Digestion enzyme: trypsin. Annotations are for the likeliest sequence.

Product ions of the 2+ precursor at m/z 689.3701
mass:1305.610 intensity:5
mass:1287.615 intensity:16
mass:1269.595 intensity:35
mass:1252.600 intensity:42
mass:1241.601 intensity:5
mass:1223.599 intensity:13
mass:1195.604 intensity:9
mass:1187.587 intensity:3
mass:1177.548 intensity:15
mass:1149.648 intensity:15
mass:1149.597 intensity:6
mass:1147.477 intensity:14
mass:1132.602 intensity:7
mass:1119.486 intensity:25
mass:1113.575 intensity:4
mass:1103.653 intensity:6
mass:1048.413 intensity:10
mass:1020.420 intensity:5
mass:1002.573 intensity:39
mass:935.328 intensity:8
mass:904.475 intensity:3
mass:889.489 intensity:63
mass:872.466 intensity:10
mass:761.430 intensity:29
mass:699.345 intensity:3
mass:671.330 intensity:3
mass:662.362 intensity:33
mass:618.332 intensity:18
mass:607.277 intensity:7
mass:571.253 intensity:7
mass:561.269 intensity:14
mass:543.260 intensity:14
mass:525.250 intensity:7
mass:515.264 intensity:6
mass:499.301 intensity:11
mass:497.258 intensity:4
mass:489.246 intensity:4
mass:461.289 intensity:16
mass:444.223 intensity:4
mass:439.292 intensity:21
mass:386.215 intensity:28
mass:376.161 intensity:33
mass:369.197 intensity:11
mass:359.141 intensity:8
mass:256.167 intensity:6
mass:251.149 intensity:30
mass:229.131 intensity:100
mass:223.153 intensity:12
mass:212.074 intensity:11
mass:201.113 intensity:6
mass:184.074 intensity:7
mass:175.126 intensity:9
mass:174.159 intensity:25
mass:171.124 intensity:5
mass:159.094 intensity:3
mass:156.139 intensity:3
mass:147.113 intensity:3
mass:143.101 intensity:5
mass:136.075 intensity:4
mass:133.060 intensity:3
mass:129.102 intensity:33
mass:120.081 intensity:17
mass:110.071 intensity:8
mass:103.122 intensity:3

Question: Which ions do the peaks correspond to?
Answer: imm(F) (120.081); imm(Y) (136.075); b3 (376.161); y3 (386.215); b4 (489.246); y4 (499.301); y5 (662.362); b6-NH3 (699.345); y6 (761.430); y7-NH3 (872.466); y7 (889.489); y8 (1002.573); y9 (1149.648)

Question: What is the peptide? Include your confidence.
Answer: NNFIQVYIPNR
Chance of being right: 99%

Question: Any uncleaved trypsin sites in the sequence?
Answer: The peptide contains none.